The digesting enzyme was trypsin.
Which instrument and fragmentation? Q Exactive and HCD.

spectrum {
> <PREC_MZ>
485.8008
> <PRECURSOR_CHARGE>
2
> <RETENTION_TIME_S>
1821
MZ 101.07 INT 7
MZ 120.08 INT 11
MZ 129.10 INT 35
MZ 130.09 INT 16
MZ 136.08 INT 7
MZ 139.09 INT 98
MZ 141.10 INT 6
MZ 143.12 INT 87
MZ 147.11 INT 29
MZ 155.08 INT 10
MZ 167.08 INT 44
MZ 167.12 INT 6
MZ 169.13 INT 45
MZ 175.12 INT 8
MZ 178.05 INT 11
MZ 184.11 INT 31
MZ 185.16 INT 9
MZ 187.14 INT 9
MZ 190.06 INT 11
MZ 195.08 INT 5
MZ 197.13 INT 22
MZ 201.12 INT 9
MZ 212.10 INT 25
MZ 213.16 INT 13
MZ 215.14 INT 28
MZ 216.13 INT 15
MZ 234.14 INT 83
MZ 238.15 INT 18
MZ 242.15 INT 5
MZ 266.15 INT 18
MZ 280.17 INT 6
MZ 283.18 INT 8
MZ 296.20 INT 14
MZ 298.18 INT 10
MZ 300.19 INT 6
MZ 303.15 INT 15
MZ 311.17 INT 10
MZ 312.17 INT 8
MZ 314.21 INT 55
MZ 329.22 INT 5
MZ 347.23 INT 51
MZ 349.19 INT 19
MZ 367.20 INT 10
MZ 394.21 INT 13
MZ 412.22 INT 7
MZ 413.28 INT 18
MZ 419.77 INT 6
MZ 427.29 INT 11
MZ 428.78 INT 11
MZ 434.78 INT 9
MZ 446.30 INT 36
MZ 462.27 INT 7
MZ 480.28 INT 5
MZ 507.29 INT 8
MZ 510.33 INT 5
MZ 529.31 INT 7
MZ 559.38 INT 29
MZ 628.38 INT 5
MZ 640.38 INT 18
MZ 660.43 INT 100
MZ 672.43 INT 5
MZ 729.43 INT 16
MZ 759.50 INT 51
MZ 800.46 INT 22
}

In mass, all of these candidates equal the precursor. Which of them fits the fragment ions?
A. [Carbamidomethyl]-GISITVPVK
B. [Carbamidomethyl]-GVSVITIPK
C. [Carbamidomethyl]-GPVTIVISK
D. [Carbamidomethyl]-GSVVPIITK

Chosen: C ([Carbamidomethyl]-GPVTIVISK). b and y ions with a match: 3 for A, 2 for B, 11 for C and 2 for D.

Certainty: probable
Fragment ions: y(6) 660.43; y(2) 234.14; internal VTI 314.21; y(3) 347.23; y(7) 759.50; internal PV-28 169.13; y(4) 446.30; y(1)-18 129.10; a(2) 184.11; y(1) 147.11; y(5) 559.38; y(4)-17^2 215.14; b(2) 212.10; internal PV 197.13; internal VTIV 413.28; y(1)-17 130.09; y(2)-18 216.13; internal VTI-18 296.20; b(4)-18 394.21; internal IV 213.16; internal TIVI 427.29; y(8)^2 428.78; internal PVT 298.18; b(3) 311.17; internal IV-28 185.16; internal VT 201.12; a(3) 283.18; b(5)-18 507.29; b(4) 412.22; internal PVT-18 280.17; internal VIS 300.19; y(8)-18^2 419.77; internal PVTIV 510.33; y(3)-18 329.22